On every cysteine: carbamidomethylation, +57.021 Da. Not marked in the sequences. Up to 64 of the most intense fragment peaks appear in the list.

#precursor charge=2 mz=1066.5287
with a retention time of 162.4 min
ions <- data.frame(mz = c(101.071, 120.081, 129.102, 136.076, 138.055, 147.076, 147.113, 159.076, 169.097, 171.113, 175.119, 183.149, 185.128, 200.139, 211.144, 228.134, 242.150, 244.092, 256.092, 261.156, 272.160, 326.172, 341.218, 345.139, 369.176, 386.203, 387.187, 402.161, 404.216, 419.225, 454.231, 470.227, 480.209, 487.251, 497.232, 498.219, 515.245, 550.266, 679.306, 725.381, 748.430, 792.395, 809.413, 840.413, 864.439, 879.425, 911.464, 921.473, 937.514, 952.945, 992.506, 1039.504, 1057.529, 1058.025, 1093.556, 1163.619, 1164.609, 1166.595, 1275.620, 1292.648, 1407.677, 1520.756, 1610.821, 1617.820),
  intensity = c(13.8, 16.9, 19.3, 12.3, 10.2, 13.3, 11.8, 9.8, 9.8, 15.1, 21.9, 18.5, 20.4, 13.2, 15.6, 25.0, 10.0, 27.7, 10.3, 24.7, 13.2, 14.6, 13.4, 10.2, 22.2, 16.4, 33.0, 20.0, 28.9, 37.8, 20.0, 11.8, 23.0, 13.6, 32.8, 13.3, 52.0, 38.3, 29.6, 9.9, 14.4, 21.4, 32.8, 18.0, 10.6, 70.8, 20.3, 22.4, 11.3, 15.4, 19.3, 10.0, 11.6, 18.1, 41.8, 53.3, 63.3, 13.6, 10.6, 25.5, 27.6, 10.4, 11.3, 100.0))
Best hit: LGTDQPLDQATISLQ[Deamidated]MGTNK, 99%
Calculated mass: 2131.0467 Da | Matched intensity: 66% | Bond coverage: 16 of 19 | Source protein: Calponin-1 (CNN1, P51911) | Taxon: Homo sapiens | Residues the ladder does not order: L1-G2, Q9-A10, G17-T18
Peak assignments:
  147.11 y1
  261.16 y2
  419.23 y4
  550.27 y5
  679.31 y6
  792.40 y7
  879.43 y8
  992.51 y9
  1093.56 y10
  1292.65 y12
  1407.68 y13
  1520.76 y14
  1617.82 y15
  809.41 y15^2
  171.11 b2
  272.16 b3
  387.19 b4
  515.25 b5
  725.38 b7
  840.41 b8
  1039.50 b10
  129.10 y1-H2O
  1275.62 y12-NH3
  864.44 y16-H2O^2
  369.18 b4-H2O
  497.23 b5-H2O
  498.22 b5-NH3
  487.25 a5
  1057.53 p-H2O^2
  1058.03 p-NH3^2
  159.08 GT internal
  183.15 PL-CO internal
  211.14 PL internal
  244.09 DQ internal
  326.17 PLD internal
  345.14 TDQ internal
  402.16 GTDQ internal
  454.23 DQPL internal
  101.07 immonium Q

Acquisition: Organism: Homo sapiens. Sample details: material: prostate tissue (FFPE); method: Super-SILAC spike-in, Q Exactive; extract: whole cell protein extract, FASP, SAX fractionated. The proteins were cleaved with trypsin. Frag. method: HCD.